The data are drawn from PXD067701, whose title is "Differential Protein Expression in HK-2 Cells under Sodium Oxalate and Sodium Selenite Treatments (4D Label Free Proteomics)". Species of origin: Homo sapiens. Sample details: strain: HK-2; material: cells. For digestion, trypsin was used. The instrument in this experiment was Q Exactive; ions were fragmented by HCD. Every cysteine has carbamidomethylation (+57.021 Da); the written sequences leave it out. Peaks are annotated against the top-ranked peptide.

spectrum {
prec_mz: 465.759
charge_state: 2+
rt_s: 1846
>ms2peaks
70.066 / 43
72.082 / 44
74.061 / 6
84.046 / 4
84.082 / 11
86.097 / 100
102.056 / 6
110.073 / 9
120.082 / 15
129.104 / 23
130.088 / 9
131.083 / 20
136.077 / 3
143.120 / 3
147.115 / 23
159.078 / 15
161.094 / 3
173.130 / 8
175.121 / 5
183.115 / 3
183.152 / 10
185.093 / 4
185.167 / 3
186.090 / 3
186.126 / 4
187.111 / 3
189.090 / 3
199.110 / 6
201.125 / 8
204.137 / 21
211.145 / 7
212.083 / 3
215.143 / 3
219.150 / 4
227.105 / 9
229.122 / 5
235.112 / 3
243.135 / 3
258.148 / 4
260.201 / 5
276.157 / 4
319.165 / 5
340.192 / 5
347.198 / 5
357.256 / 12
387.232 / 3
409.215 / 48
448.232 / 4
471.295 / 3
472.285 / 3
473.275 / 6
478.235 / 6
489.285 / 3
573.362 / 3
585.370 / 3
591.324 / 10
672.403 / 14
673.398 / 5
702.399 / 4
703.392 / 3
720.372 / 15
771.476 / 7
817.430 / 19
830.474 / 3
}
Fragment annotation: 86.097 -> imm L/I, 409.215 -> y7(2+), 70.066 -> imm P, 129.104 -> y1-H2O, 147.115 -> y1, 817.430 -> y7, 720.372 -> y6, 84.082 -> imm K-NH3, 183.152 -> a2, 591.324 -> y5, 130.088 -> y1-NH3, 227.105 -> internal PE, 211.145 -> b2, 102.056 -> imm E, 199.110 -> internal PE-CO, 478.235 -> y4, 347.198 -> y3, 340.192 -> b3, 84.046 -> imm E-H2O, 276.157 -> y2, 258.148 -> y2-H2O, 215.143 -> internal EL-CO, 243.135 -> internal EL
Match: LPELMAEK
Certainty: almost certain
Elemental formula: C41H71N9O13S
Bonds covered: 7 of 7
Observed mass: 929.503 Da
Cleavage: one end was not made by the enzyme
Order not fixed by the main ion series: none